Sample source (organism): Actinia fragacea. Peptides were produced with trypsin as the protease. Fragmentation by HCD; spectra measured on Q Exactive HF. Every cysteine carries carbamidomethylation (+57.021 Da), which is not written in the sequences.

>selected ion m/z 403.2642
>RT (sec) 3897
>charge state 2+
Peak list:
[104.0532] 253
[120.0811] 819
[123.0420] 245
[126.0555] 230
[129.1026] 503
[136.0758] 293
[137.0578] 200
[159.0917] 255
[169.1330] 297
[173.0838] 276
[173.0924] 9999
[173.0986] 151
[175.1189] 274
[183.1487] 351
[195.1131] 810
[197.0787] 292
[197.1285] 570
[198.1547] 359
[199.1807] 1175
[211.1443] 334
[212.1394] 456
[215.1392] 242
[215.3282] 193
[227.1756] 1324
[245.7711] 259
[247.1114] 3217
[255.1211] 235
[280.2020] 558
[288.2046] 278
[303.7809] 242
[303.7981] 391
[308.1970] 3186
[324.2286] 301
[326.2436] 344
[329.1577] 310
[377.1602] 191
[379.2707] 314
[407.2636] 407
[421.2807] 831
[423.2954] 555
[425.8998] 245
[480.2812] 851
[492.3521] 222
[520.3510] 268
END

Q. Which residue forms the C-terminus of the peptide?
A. G (glycine).

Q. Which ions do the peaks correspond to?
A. {"173.09": "y2", "308.20": "int PPL", "227.18": "b2", "199.18": "a2", "480.28": "y5", "195.11": "int PP", "197.13": "int VP", "423.30": "b4", "407.26": "int IVPP", "183.15": "int PL-CO", "326.24": "b3", "211.14": "int PL", "169.13": "int VP-CO", "520.35": "b5", "492.35": "a5"}

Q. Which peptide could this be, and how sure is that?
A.
1) IIVPPLPG	95%

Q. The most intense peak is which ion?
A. At m/z 173.0924 the ion is y2, which denotes the last 2 residues (PG), charge 1+.

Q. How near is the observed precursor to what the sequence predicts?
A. That is an error of +3.6 ppm, since the calculated m/z is 403.2627.

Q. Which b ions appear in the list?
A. b2, b3, b4 and b5.